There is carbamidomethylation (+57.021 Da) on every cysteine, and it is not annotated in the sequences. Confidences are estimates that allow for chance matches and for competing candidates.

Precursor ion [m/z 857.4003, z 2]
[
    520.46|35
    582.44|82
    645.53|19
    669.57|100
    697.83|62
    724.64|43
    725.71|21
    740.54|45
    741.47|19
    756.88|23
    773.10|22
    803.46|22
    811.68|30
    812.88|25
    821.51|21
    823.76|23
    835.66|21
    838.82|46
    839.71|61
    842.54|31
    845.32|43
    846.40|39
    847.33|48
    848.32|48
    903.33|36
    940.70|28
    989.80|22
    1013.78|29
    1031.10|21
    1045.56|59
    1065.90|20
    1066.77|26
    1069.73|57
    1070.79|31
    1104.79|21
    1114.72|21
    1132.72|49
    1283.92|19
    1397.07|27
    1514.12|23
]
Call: WMLDVEEAASPYFR
Confidence: 99%
Not ruled out: none in contention
Formula: C79H112N18O23S; Calculated monoisotopic mass: 1712.7868 Da; Error: -0.5 ppm; Intensity explained: 43%; Bond coverage: 8 of 13; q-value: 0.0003; Measured neutral mass: 1712.786 Da; Order taken from the database: W1-M2, D4-V5, P11-R14
Fragment assignments:
- 582.44: y4
- 645.53: b5
- 669.57: y5
- 740.54: y6
- 741.47: y6+i
- 811.68: y7
- 940.70: y8
- 1045.56: b9
- 1069.73: y9
- 1070.79: y9+i
- 1104.79: a10
- 1114.72: b10-H2O
- 1132.72: b10
- 1283.92: y11
- 1397.07: y12

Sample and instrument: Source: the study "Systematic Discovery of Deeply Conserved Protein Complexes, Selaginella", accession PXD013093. The sample was taken from Selaginella moellendorffii. The sample: run type: fraction series; material: green tissue; extract: native protein extract, size exclusion chromatography; fraction: SEC fraction 30. Digestion was done with trypsin. Instrument: Orbitrap Fusion Lumos. Low-resolution MS/MS; allow 0.5 m/z on fragment masses.